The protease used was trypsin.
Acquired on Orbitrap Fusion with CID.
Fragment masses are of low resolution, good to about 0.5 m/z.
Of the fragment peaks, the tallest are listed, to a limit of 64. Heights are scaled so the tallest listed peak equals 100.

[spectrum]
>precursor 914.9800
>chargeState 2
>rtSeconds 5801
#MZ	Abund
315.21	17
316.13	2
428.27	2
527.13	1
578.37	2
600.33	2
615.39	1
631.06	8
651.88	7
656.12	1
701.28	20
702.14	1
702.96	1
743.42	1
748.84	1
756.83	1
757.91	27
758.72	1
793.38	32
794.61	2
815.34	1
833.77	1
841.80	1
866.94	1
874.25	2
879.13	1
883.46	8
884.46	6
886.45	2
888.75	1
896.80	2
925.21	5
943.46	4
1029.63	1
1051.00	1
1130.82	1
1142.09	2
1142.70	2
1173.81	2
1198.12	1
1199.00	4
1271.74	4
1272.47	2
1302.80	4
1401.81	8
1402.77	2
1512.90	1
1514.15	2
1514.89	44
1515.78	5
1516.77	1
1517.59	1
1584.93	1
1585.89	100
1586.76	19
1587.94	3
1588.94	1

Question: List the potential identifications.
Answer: [+229.1629]-SVAQQAETEEVIAPQ (99%)

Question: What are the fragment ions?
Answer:
y3 315.21
y4 428.27
y8 886.45
b7 943.46
b10 1302.80
b11 1401.81
b11 isotope 1402.77
b12 1514.89
b12 isotope 1515.78
b13 1585.89
b13 isotope 1586.76

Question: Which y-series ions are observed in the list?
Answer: y3, y4 and y8.